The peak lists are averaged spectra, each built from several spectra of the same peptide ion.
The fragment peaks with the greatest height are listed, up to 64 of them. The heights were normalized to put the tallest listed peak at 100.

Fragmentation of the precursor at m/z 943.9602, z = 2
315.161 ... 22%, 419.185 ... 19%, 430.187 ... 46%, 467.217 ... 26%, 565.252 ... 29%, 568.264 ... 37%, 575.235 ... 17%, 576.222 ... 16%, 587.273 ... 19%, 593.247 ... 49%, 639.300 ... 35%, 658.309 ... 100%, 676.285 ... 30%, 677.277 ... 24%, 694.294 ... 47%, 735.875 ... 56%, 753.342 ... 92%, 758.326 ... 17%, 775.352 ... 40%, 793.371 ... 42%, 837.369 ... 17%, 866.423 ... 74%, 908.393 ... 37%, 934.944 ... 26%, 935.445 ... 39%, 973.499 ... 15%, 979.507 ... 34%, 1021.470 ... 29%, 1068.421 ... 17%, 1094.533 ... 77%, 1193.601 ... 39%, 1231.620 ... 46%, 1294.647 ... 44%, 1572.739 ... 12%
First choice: TNVDYTVDLLNATEYR - 99%
Modifications: none
Elemental formula: C82H127N21O30
Calculated mass: 1885.9058 Da
Bond coverage: 11 of 15
Order not shown by the fragments: T1-V3, E14-R16
Matched peaks: 315.161 = b(3) | 430.187 = b(4) | 467.217 = y(3) | 565.252 = a(5) | 568.264 = y(4) | 575.235 = b(5)-H2O | 576.222 = b(5)-NH3 | 593.247 = b(5) | 639.300 = y(5) | 676.285 = b(6)-H2O | 677.277 = b(6)-NH3 | 694.294 = b(6) | 753.342 = y(6) | 775.352 = b(7)-H2O | 793.371 = b(7) | 866.423 = y(7) | 908.393 = b(8) | 934.944 = precursor-H2O(2+) | 935.445 = precursor-NH3(2+) | 979.507 = y(8) | 1021.470 = b(9) | 1094.533 = y(9) | 1193.601 = y(10) | 1294.647 = y(11) | 1572.739 = y(13)

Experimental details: The specimen is from Zea mays. Acquired with CID fragmentation.